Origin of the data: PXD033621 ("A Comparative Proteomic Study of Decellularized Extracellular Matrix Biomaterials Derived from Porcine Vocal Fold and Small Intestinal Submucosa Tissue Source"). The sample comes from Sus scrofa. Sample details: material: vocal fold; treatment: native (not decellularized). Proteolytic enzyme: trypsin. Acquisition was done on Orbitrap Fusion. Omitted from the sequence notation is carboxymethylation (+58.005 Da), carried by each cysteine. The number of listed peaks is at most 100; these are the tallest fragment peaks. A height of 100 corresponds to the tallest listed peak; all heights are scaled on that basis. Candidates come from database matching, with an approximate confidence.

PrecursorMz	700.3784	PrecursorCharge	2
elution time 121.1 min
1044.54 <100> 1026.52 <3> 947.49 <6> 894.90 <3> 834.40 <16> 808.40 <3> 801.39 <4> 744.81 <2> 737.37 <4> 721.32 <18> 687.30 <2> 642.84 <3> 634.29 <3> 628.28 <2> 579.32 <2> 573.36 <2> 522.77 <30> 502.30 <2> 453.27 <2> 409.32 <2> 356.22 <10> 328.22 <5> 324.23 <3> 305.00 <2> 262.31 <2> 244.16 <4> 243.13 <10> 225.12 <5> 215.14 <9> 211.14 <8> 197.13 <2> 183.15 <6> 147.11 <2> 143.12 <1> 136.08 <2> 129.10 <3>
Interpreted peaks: 147.11 y1, 244.16 y2, 634.29 y5, 721.32 y6, 834.40 y7, 947.49 y8, 1044.54 y9, 522.77 y9++, 243.13 b2, 356.22 b3, 453.27 b4, 129.10 y1-H2O, 1026.52 y9-H2O, 225.12 b2-H2O, 215.14 a2, 328.22 a3, 183.15 int(IP-CO), 211.14 int(IP), 324.23 int(IIP)
Best candidate: (+27.99)-TIIPLISQCTPK
Chance of being right: 80%
Could also be: T(+27.99)IIPLISQCTPK, probability 5%
Positional isomers that this scan does not fully resolve.